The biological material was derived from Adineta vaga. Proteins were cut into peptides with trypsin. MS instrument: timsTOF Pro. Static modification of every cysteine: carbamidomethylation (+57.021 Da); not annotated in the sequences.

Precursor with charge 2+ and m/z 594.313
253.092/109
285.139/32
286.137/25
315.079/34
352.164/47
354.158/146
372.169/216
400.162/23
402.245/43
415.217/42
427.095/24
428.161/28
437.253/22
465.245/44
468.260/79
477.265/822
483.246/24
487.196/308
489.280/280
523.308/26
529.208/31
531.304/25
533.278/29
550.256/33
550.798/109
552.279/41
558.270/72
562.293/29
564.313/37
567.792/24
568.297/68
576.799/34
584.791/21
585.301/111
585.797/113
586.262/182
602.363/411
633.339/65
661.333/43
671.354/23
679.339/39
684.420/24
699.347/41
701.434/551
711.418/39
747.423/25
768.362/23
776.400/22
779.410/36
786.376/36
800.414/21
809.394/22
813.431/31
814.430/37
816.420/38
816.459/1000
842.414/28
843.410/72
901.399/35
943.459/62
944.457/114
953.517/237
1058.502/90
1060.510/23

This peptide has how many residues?
Length: 10 residues.

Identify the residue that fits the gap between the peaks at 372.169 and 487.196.
The distance between the peaks is 115.027, which fits the residue mass of aspartate (D), 115.027.

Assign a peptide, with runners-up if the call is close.
SFHDVLSVQR
Certainty: 99%
Competing matches: none

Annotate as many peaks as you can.
402.245 = y3 +VQR, 489.280 = y4 +S, 602.363 = y5 +L, 701.434 = y6 +V, 816.459 = y7 +D, 953.517 = y8 +H, 477.265 = y8(2+), 550.798 = y9(2+) +F, 372.169 = b3 +SFH, 487.196 = b4 +D, 586.262 = b5 +V, 699.347 = b6 +L, 786.376 = b7 +S, 468.260 = y8-18(2+), 354.158 = b3-18, 768.362 = b7-18, 558.270 = a5, 671.354 = a6, 585.301 = parent-18(2+), 585.797 = parent-17(2+), 253.092 = int(HD), 352.164 = int(HDV), 400.162 = int(FHD), 415.217 = int(DVLS), 465.245 = int(HDVL)